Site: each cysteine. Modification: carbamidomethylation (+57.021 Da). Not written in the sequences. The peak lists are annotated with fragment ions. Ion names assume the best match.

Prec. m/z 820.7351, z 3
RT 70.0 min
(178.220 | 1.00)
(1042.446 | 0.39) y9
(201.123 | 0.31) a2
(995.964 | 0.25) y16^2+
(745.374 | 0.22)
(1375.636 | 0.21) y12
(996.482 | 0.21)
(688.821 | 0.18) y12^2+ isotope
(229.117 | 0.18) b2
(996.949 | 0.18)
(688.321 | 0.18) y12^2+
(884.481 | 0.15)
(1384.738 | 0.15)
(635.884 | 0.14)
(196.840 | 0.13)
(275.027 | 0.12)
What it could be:
1. EVLQK(+114.04)EMLPHVGVSDFCETK, probability 60%
2. other, probability 40%
Measured neutral mass: 2459.183 Da

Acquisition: The biological material was derived from Homo sapiens. Sample conditions: strain: HEK293T; material: cells; genotype: mysterin ATPase mutant (K2426A/K2775A) overexpression; extract: K-ε-GG ubiquitin remnant peptide enrichment. For digestion, trypsin was used. Measured on Orbitrap Fusion Lumos (HCD).